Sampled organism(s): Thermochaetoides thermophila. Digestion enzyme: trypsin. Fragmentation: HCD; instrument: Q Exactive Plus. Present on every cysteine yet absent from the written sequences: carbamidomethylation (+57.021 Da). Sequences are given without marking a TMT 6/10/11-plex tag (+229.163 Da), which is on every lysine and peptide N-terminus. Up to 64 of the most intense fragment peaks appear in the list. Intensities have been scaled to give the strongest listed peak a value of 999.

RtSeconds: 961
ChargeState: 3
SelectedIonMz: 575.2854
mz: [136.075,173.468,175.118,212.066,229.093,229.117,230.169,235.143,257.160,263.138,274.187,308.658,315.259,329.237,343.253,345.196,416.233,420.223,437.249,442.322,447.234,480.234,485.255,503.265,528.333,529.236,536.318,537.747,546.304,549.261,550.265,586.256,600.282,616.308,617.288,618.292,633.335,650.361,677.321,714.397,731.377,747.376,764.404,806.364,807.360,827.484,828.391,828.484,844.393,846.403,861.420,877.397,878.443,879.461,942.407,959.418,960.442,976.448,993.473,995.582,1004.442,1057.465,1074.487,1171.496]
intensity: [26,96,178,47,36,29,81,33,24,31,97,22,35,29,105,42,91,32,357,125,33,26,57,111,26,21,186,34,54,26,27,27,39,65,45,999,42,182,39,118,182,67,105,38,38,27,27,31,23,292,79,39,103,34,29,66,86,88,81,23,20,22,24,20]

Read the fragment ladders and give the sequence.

The precursor at m/z 575.2854 with charge 3+ has a neutral mass of 1722.834 Da.

y ladder from the C-terminus, baseline water + proton = 19.018:
y1 175.118: +156.100 = R
y2 274.187: +99.069 = V
y3 437.249: +163.062 = Y
y4 536.318: +99.069 = V
y5 650.361: +114.043 = N
y6 764.404: +114.043 = N
y7 878.443: +114.039 = N
y8 993.473: +115.030 = D
MH+ - last y ion: 730.37 = unidentified residues

b-ion series, N-terminus onward, starting at 1.007 (a proton):
b1 345.196: +344.189 = D with the terminal +229.16
b2 416.233: +71.037 = A
b3 503.265: +87.032 = S
b4 618.292: +115.027 = D
b5 731.377: +113.085 = L/I
b6 846.403: +115.026 = D
b7 960.442: +114.039 = N
b8 1074.487: +114.045 = N

The matched sequence, DASDLDNNNVYVR, has a theoretical mass of 1722.838 Da. Caveat: nothing in these steps tells L from I.

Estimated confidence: high, 99%
Peaks accounted for:
136.075,Imm-Y
175.118,y1
229.093,NN internal
229.117,DL internal
230.169,tag ion
235.143,VY-CO internal
257.160,y2-NH3
263.138,VY internal
274.187,y2
345.196,b1
416.233,b2
420.223,y3-NH3
437.249,y3
485.255,b3-H2O
503.265,b3
536.318,y4
600.282,b4-H2O
618.292,b4
633.335,y5-NH3
650.361,y5
731.377,b5
747.376,y6-NH3
764.404,y6
828.391,b6-H2O
846.403,b6
861.420,y7-NH3
878.443,y7
960.442,b7
976.448,y8-NH3
993.473,y8
1057.465,b8-NH3
1074.487,b8
1171.496,b9-NH3